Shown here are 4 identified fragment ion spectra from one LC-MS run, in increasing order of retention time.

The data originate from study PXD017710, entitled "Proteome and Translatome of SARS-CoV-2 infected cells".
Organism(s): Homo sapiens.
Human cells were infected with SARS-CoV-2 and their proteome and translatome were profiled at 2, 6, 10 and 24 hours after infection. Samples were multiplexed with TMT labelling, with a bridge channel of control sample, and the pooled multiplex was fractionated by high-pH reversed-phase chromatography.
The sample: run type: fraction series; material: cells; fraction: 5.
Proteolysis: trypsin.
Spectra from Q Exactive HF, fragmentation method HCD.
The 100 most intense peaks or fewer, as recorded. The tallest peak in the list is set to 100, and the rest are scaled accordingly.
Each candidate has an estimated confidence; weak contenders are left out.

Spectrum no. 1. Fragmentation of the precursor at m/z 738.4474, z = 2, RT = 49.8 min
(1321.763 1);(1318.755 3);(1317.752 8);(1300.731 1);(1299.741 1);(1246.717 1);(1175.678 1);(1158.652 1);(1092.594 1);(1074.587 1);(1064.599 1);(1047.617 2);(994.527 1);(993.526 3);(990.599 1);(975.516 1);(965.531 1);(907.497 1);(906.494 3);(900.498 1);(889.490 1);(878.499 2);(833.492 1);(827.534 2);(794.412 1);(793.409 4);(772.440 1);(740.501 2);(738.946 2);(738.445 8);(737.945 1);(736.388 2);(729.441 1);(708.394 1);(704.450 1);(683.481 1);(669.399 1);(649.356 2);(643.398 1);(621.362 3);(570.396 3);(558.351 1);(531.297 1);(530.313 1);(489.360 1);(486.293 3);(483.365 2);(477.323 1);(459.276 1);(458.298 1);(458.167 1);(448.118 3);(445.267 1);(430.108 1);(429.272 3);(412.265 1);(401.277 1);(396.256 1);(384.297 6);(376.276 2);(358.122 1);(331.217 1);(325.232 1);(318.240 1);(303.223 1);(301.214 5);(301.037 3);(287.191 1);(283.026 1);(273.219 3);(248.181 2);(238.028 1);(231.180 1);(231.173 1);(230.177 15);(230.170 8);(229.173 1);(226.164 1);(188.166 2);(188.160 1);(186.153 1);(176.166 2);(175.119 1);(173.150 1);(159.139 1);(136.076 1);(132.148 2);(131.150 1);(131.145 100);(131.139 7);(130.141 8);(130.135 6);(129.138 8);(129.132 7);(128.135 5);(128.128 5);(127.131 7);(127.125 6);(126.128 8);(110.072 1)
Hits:
- [+229.1629]-TQALEQVTK[+229.1629]	90%
Fragment matches: y1 at 376.276, y2 at 477.323, y4 at 704.450, y5 at 833.492, b1 at 331.217, b2 at 459.276, b3 at 530.313, b4 at 643.398, b5 at 772.440, b6 at 900.498, a1 at 303.223, precursor-H2O++ at 729.441, precursor++ at 738.445, tag ion at 230.170, reporter at 126.128, reporter at 127.125, reporter at 127.131, reporter at 128.128, reporter at 128.135, reporter at 129.132, reporter at 129.138, reporter at 130.135, reporter at 130.141, reporter at 131.139, reporter at 131.145, reporter at 131.150, reporter M+1 at 132.148, tag ion M+1 at 231.173, precursor++ M+1 at 738.946

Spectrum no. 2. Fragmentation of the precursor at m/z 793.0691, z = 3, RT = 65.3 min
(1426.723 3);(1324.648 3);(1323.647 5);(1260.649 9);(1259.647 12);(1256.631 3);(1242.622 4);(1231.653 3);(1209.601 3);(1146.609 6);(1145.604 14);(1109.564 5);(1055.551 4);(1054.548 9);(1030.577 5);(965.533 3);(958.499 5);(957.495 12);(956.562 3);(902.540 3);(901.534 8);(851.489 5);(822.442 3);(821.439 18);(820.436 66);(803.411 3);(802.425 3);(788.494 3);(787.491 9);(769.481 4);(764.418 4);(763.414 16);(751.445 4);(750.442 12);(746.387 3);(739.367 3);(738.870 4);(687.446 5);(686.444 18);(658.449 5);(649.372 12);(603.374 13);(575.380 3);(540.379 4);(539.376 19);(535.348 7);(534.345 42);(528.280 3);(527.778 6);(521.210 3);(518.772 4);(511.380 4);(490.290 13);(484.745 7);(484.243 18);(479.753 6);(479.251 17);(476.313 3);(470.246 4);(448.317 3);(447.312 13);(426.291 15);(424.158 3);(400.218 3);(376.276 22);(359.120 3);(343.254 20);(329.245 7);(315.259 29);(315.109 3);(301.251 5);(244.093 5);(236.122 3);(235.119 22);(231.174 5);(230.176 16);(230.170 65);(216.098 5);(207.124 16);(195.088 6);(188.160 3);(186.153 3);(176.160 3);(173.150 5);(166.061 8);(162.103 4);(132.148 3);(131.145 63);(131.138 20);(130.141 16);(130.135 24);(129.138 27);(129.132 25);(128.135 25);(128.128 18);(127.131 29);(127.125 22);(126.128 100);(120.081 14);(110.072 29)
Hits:
- [+229.1629]-IM[+15.9949]LFTNEDNPHGNDSAK[+229.1629]	99%
Fragment matches: y1 at 376.276, y2 at 447.312, y3 at 534.345, y4 at 649.372, y5 at 763.414, y6 at 820.436, y7 at 957.495, y7++ at 479.251, y8 at 1054.548, y8++ at 527.778, b1 at 343.254, b2 at 490.290, b3 at 603.374, b4 at 750.442, b5 at 851.489, b6 at 965.533, b8 at 1209.601, b9 at 1323.647, y5-NH3 at 746.387, y6-H2O at 802.425, y6-NH3 at 803.411, y7-H2O++ at 470.246, y8-H2O++ at 518.772, b2-CH4SO at 426.291, b3-CH4SO at 539.376, b4-CH4SO at 686.444, b5-CH4SO at 787.491, b6-CH4SO at 901.534, b7-CH4SO at 1030.577, b8-CH4SO at 1145.604, b9-CH4SO at 1259.647, a1 at 315.259, a3 at 575.380, int. HG at 195.088, int. PH-CO at 207.124, int. TN at 216.098, int. PH at 235.119, int. NE at 244.093, int. NED at 359.120, int. HGND at 424.158, int. PHGND at 521.210, H immonium at 110.072, F immonium at 120.081, tag ion at 230.170, reporter at 126.128, reporter at 127.125, reporter at 127.131, reporter at 128.128, reporter at 128.135, reporter at 129.132, reporter at 129.138, reporter at 130.135, reporter at 130.141, reporter at 131.138, reporter at 131.145, reporter M+1 at 132.148, tag ion M+1 at 231.174, int. PH M+1 at 236.122, y2 M+1 at 448.317, y7++ M+1 at 479.753, y8++ M+1 at 528.280, y3 M+1 at 535.348, b3-CH4SO M+1 at 540.379, b4-CH4SO M+1 at 687.446, b4 M+1 at 751.445, y5 M+1 at 764.418, b5-CH4SO M+1 at 788.494, y6 M+1 at 821.439, y6 M+2 at 822.442, b6-CH4SO M+1 at 902.540, y7 M+1 at 958.499, y8 M+1 at 1055.551, b8-CH4SO M+1 at 1146.609, b9-CH4SO M+1 at 1260.649, b9 M+1 at 1324.648

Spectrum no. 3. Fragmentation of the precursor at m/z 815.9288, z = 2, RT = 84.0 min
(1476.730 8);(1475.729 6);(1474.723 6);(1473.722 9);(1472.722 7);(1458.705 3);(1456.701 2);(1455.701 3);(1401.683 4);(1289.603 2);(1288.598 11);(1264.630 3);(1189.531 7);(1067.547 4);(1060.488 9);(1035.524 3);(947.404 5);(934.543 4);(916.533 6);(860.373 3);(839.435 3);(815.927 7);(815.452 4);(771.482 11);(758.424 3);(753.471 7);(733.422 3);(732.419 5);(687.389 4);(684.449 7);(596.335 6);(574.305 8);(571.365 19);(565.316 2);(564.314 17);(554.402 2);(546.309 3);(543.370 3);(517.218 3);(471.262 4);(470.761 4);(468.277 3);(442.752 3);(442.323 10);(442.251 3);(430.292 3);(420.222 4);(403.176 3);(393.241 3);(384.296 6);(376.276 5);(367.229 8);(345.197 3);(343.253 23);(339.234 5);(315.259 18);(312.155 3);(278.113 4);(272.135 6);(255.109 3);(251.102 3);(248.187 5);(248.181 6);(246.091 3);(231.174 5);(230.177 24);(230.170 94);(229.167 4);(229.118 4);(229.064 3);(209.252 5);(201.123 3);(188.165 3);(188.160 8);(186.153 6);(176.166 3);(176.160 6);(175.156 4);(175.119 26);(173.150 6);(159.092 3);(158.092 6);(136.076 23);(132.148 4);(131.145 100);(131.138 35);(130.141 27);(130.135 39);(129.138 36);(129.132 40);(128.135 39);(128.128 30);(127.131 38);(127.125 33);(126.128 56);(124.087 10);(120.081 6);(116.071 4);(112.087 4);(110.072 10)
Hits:
- [+229.1629]-IVEISYYNMNR	99%
Fragment matches: y1 at 175.119, y6 at 860.373, y7 at 947.404, y8 at 1060.488, y9 at 1189.531, y10 at 1288.598, b1 at 343.253, b2 at 442.323, b3 at 571.365, b4 at 684.449, b5 at 771.482, b6 at 934.543, y1-NH3 at 158.092, y2-NH3 at 272.135, y3-NH3 at 403.176, y4-NH3 at 517.218, b5-H2O at 753.471, b6-H2O at 916.533, a1 at 315.259, a3 at 543.370, precursor++ at 815.927, R-NH3 immonium at 112.087, Y immonium at 136.076, tag ion at 230.170, reporter at 126.128, reporter at 127.125, reporter at 127.131, reporter at 128.128, reporter at 128.135, reporter at 129.132, reporter at 129.138, reporter at 130.135, reporter at 130.141, reporter at 131.138, reporter at 131.145, reporter M+1 at 132.148, tag ion M+1 at 231.174, y10 M+1 at 1289.603

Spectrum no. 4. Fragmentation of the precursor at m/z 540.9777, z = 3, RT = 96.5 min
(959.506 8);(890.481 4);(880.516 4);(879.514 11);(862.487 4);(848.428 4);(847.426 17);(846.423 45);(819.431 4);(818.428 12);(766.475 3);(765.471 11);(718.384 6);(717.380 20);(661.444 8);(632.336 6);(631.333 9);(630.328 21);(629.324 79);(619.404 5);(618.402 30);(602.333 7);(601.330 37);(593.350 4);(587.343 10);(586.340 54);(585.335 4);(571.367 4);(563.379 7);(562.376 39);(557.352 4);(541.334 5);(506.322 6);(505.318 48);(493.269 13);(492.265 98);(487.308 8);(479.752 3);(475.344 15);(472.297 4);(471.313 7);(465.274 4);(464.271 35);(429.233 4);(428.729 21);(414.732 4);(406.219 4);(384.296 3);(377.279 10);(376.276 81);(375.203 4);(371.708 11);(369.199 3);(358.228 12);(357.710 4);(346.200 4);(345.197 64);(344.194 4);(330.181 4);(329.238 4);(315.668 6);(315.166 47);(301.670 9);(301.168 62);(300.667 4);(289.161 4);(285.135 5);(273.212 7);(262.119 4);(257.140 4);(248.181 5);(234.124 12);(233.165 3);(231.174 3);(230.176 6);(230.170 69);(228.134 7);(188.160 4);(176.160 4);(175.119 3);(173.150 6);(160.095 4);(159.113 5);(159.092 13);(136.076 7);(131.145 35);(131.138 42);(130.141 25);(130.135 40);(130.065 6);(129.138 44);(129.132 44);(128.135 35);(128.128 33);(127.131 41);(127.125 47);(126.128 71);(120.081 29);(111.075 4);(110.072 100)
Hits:
- [+229.1629]-DFHINFLEK[+229.1629]	99%
Fragment matches: y1 at 376.276, y2 at 505.318, y3 at 618.402, y4 at 765.471, y5 at 879.514, b1 at 345.197, b2 at 492.265, b3 at 629.324, b3++ at 315.166, b4++ at 371.708, b5++ at 428.729, y2-H2O at 487.308, y5-NH3 at 862.487, a2 at 464.271, a3 at 601.330, int. IN at 228.134, int. NF-CO at 234.124, int. FH-CO at 257.140, int. NF at 262.119, int. FH at 285.135, int. INF at 375.203, H immonium at 110.072, F immonium at 120.081, tag ion at 230.170, reporter at 126.128, reporter at 127.125, reporter at 127.131, reporter at 128.128, reporter at 128.135, reporter at 129.132, reporter at 129.138, reporter at 130.135, reporter at 130.141, reporter at 131.138, reporter at 131.145, H immonium M+1 at 111.075, tag ion M+1 at 231.174, b3++ M+1 at 315.668, b1 M+1 at 346.200, y1 M+1 at 377.279, b5++ M+1 at 429.233, a2 M+1 at 465.274, b2 M+1 at 493.269, y2 M+1 at 506.322, a3 M+1 at 602.333, y3 M+1 at 619.404, b3 M+1 at 630.328, b3 M+2 at 631.333, b3 M+3 at 632.336, y4 M+1 at 766.475, y5 M+1 at 880.516
Apparently also in the isolation window: [+229.1629]-QLDMELVSVK[+229.1629], charge 3, m/z 540.65; its peaks: b2 at 471.313, y2 at 475.344, y3 at 562.376, b3 at 586.340, y4 at 661.444, b4 at 717.380, b5 at 846.423, b6 at 959.506